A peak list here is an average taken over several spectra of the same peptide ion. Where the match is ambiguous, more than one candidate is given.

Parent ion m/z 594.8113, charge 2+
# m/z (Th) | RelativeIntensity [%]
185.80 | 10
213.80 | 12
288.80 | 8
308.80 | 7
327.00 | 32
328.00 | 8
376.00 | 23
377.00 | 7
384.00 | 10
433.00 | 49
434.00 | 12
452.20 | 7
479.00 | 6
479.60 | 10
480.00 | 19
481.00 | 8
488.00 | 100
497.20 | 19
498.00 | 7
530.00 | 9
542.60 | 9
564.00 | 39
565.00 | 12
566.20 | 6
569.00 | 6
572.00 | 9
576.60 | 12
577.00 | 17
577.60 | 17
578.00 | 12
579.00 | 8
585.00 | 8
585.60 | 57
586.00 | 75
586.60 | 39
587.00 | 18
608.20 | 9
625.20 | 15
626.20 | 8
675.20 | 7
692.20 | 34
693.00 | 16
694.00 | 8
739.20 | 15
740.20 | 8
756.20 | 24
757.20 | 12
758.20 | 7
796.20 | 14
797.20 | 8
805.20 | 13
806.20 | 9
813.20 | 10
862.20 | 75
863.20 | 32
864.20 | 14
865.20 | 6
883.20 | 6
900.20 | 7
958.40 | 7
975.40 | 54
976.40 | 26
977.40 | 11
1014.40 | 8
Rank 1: NVIGLQMGSNR, high, 99%
Modified residues: none
Elemental formula: C48H85N17O16S
Monoisotopic mass: 1187.6081 Da
Share of listed intensity explained: 68%
Peak labels: 376.00 y3, 433.00 y4, 564.00 y5, 692.20 y6, 805.20 y7, 862.20 y8, 975.40 y9, 488.00 y9++, 213.80 b2, 327.00 b3, 384.00 b4, 497.20 b5, 625.20 b6, 756.20 b7, 813.20 b8, 900.20 b9, 1014.40 b10, 675.20 y6-NH3, 958.40 y9-NH3, 480.00 b5-NH3, 608.20 b6-NH3, 739.20 b7-NH3, 796.20 b8-NH3, 883.20 b9-NH3, 586.00 parent-H2O++, 377.00 y3 iso1, 434.00 y4 iso1, 565.00 y5 iso1, 740.20 b7-NH3 iso1, 757.20 b7 iso1, 797.20 b8-NH3 iso1, 806.20 y7 iso1, 863.20 y8 iso1, 976.40 y9 iso1

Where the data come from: This sample is of Danio rerio origin. Fragmentation used: CID. The fragment scans are low resolution (about ±0.5 m/z).